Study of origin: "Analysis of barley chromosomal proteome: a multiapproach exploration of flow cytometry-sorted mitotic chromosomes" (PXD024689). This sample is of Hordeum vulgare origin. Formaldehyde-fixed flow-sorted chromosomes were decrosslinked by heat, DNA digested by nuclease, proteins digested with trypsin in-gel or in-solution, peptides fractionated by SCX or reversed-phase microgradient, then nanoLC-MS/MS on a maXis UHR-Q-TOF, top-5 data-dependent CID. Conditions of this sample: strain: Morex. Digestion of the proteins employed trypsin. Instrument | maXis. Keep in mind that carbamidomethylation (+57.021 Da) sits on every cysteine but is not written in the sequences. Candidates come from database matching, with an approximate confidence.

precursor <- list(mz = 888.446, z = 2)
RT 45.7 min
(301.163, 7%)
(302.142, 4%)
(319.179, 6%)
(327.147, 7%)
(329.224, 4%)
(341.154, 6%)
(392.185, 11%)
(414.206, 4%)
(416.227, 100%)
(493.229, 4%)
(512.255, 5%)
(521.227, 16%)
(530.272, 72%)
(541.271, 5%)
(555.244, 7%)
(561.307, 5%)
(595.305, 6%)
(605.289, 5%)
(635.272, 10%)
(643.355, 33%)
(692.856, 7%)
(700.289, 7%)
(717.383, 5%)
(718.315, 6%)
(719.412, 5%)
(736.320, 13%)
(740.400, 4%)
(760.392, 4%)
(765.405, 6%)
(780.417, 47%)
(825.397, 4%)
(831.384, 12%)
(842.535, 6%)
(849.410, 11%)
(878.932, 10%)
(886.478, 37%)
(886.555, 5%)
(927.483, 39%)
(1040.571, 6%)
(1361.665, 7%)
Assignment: YLDENTIFHLNPSGR [0.99]
Modifications: none
Chemical formula: C79H118N22O25
Calculated mass: 1774.8638 Da
Matched intensity: 69%
Bond coverage: 10 of 14
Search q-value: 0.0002
Observed mass: 1774.877 Da
Residues the ladder does not order: Y1-D3, S13-R15
Fragment annotation:
(301.163, 7%) <y3-H2O>
(302.142, 4%) <n/a>
(319.179, 6%) <y3>
(327.147, 7%) <n/a>
(329.224, 4%) <n/a>
(341.154, 6%) <n/a>
(392.185, 11%) <b3>
(414.206, 4%) <n/a>
(416.227, 100%) <y4>
(493.229, 4%) <n/a>
(512.255, 5%) <y5-H2O>
(521.227, 16%) <b4>
(530.272, 72%) <y5>
(541.271, 5%) <n/a>
(555.244, 7%) <n/a>
(561.307, 5%) <n/a>
(595.305, 6%) <n/a>
(605.289, 5%) <n/a>
(635.272, 10%) <b5>
(643.355, 33%) <y6>
(692.856, 7%) <y12²⁺>
(700.289, 7%) <n/a>
(717.383, 5%) <n/a>
(718.315, 6%) <b6-H2O>
(719.412, 5%) <n/a>
(736.320, 13%) <b6>
(740.400, 4%) <n/a>
(760.392, 4%) <n/a>
(765.405, 6%) <n/a>
(780.417, 47%) <y7>
(825.397, 4%) <n/a>
(831.384, 12%) <n/a>
(842.535, 6%) <n/a>
(849.410, 11%) <b7>
(878.932, 10%) <n/a>
(886.478, 37%) <n/a>
(886.555, 5%) <n/a>
(927.483, 39%) <y8>
(1040.571, 6%) <y9>
(1361.665, 7%) <n/a>